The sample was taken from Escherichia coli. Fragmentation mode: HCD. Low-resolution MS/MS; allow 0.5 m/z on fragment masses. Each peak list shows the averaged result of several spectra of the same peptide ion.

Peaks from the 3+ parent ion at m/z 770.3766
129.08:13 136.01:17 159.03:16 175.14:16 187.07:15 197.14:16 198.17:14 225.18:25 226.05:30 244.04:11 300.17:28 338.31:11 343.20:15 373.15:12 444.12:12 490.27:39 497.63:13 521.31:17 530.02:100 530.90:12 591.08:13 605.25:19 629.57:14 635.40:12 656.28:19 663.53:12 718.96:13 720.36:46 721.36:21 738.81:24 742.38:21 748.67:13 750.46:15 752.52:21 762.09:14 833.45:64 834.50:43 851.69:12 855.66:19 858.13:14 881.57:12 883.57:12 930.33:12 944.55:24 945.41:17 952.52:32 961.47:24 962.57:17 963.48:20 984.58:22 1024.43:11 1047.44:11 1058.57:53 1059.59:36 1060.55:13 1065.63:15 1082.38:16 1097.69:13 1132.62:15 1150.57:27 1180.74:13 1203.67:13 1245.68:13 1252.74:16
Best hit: DALMKYETIDAPQIDDLMAR
Est. probability: 0.99
Mods: none
Calculated mass: 2308.1079 Da
Share of listed intensity explained: 50%
Cleavages seen: 13 of 19
Protein: ATP-dependent zinc metalloprotease FtsH (ftsH, P0AAI3)
Organism: Escherichia coli
Annotation: 136.01: imm Y, 159.03: a2, 175.14: y1, 187.07: b2, 300.17: b3, 490.27: y4, 530.02: y9++, 591.08: b10++, 605.25: y5, 720.36: y6, 721.36: y6 iso1, 738.81: b13++, 833.45: y7, 834.50: y7 iso1, 952.52: b8, 961.47: y8, 962.57: y8 iso1, 1047.44: b9-H2O, 1058.57: y9, 1059.59: y9 iso1, 1065.63: b9, 1097.69: y19++